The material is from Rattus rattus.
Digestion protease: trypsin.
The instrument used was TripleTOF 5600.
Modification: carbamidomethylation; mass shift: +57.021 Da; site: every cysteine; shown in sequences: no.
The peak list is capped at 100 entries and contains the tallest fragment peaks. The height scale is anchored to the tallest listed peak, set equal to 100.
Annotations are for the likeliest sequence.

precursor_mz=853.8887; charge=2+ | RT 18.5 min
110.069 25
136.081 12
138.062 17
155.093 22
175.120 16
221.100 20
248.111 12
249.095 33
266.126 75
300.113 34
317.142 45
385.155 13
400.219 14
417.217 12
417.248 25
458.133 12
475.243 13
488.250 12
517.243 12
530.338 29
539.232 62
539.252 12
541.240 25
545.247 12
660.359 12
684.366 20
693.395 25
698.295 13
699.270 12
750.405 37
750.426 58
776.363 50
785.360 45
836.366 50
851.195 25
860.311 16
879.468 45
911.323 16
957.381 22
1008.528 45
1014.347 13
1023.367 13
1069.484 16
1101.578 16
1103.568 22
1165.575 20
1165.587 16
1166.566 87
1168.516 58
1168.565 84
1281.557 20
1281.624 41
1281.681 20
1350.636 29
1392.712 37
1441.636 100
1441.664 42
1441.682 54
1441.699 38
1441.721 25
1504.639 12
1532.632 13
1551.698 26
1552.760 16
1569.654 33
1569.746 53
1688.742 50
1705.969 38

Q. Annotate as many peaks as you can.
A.
* 175.12 = y1
* 417.25 = y3
* 530.34 = y4
* 693.40 = y5
* 750.41 = y6
* 879.47 = y7
* 1168.52 = y9
* 1281.62 = y10
* 1441.64 = y11
* 785.36 = y12++
* 266.13 = b2
* 539.23 = b4
* 699.27 = b5
* 1532.63 = b12
* 400.22 = y3-NH3
* 1551.70 = y12-H2O
* 776.36 = y12-H2O++
* 248.11 = b2-H2O
* 249.10 = b2-NH3
* 110.07 = imm. H

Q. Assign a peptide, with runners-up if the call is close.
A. HQCLCEEGYILER
How sure: 99%

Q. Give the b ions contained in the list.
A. b2, b4, b5 and b12.

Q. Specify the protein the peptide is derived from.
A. Low-density lipoprotein receptor-related protein 2 (Lrp2, P98158, Rattus norvegicus), residues 368 to 380; the same sequence is also encoded elsewhere (other genes: 1).